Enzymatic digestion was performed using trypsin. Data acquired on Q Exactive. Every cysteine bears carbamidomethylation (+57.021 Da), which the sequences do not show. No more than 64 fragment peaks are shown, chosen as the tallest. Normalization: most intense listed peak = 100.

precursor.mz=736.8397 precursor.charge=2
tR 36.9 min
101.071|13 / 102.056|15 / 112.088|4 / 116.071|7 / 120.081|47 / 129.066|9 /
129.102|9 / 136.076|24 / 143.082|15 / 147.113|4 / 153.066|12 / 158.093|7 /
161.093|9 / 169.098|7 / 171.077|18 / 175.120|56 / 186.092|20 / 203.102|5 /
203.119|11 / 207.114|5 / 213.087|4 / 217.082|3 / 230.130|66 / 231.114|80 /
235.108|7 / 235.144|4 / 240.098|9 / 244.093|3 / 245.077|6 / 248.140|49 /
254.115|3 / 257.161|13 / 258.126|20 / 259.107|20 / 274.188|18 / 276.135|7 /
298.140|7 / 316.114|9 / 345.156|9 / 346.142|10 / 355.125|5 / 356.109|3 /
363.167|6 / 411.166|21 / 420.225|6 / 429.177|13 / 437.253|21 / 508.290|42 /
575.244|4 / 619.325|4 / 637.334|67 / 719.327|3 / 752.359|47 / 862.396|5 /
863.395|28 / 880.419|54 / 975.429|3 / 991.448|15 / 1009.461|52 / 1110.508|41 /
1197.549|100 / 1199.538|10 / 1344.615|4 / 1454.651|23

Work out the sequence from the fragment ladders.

In neutral form, the 2+ precursor at m/z 736.8397 has a mass of 1471.665 Da.

The y-ion series, read from the C-terminus, with a start of 19.018 (water plus a proton):
y1 175.120: +156.102 = R
y2 274.188: +99.068 = V
y3 437.253: +163.065 = Y
y4 508.290: +71.037 = A
y5 637.334: +129.044 = E
y6 752.359: +115.025 = D
y7 880.419: +128.060 = Q
y8 1009.461: +129.042 = E
y9 1110.508: +101.047 = T
y10 1197.549: +87.041 = S
y11 1344.615: +147.066 = F
Step from the last y ion to MH+: 128.06 = Q

Series: b; read from: N-terminus; start: a proton (1.007):
b2 276.135: +275.128 = tentatively F + Q, or K + M(+15.99), order unknown
b3 363.167: +87.032 = S

The match is the peptide QFSTEQDEAYVR. Its calculated mass is 1471.658 Da.

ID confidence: secure
Explained peaks:
175.120: y1+
274.188: y2+
437.253: y3+
508.290: y4+
637.334: y5+
752.359: y6+
880.419: y7+
1009.461: y8+
1110.508: y9+
1197.549: y10+
1344.615: y11+
276.135: b2+
363.167: b3+
158.093: y1-NH3+
257.161: y2-NH3+
420.225: y3-NH3+
619.325: y5-H2O+
863.395: y7-NH3+
991.448: y8-H2O+
258.126: b2-H2O+
259.107: b2-NH3+
345.156: b3-H2O+
346.142: b3-NH3+
575.244: b5-H2O+
101.071: a1+
248.140: a2+
207.114: int(FS-CO)
217.082: int(DE-CO)
235.108: int(FS)
244.093: int(QD)
245.077: int(DE)
316.114: int(DEA)
102.056: immonium E
112.088: immonium R-NH3
120.081: immonium F
136.076: immonium Y